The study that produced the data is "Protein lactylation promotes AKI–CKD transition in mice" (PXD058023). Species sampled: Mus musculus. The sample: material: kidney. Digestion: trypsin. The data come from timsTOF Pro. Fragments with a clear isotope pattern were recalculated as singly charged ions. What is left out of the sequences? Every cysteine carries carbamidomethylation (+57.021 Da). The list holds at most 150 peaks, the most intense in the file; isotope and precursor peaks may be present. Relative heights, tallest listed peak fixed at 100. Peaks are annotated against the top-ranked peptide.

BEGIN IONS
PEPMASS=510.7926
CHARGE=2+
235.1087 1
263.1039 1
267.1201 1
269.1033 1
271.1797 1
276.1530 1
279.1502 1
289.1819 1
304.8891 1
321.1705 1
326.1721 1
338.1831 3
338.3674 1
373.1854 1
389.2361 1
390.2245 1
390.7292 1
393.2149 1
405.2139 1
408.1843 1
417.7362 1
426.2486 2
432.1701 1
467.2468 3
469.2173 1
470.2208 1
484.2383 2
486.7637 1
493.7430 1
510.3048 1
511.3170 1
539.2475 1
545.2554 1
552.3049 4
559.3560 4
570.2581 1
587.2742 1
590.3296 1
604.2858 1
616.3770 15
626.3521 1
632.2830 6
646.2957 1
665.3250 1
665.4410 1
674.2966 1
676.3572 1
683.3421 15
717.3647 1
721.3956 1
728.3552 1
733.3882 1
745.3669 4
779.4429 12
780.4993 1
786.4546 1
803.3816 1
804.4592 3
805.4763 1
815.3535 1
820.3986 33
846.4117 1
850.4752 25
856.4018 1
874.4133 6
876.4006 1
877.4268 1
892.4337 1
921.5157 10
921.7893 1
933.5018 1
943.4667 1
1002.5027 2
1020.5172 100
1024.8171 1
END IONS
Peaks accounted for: [(271.1797, "y2-NH3"), (390.2245, "y6²⁺"), (405.2139, "b4"), (559.3560, "y4"), (616.3770, "y5"), (733.3882, "b7"), (779.4429, "y6"), (850.4752, "y7"), (921.5157, "y8")]
Proposed sequence: VAAYGGK(+86.04)LR 0.90
Molecular formula: C46H77N13O13; Precursor error: -5.6 ppm; Bond coverage: 6 of 8; Measured neutral mass: 1019.571 Da